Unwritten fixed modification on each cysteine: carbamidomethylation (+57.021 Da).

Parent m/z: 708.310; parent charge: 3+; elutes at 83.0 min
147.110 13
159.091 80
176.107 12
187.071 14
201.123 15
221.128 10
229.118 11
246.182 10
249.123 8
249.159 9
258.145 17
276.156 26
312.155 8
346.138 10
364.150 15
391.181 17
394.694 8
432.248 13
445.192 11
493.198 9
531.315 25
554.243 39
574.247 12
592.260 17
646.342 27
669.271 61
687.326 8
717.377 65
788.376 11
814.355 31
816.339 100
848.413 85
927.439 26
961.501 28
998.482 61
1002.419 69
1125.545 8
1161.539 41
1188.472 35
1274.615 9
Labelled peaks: 276.156: y(2)+ +EK | 391.181: y(3)+ +D | 554.243: y(4)+ +Y | 669.271: y(5)+ +D | 816.339: y(6)+ +F | 1002.419: y(7)+ +W | 1188.472: y(9)+ +GE | 249.123: b(2)+ +FT | 364.150: b(3)+ +D | 592.260: b(5)+ +ID | 258.145: y(2)-H2O+ | 493.198: y(7)-NH3++ | 346.138: b(3)-H2O+ | 574.247: b(5)-H2O+ | 788.376: b(7)-H2O+ | 221.128: a(2)+ | 187.071: int(EG) | 201.123: int(DI-CO) | 229.118: int(DI) | 445.192: int(TDID) | 159.091: Imm-W
Top candidate: FTDIDLTEGEWFDYDEK - 99%
Mods: none; Elemental formula: C97H131N19O35; Theoretical neutral mass: 2121.9055 Da; Matched intensity: 55%; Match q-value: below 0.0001; Protein match: DUF866 domain protein (SMACR_06259, A0A8S8ZHK9); Location: 127-143; Precursor neutral mass: 2121.908 Da

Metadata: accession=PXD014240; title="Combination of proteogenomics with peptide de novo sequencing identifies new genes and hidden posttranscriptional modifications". Organism(s): Sordaria macrospora. Sample details: strain: R19027 (wild type); genotype: wild type; genome: PRJNA391581; material: mycelium; time: 7 days; medium: BMM liquid medium; method: trypsin digestion, pH 8. Digestion: trypsin.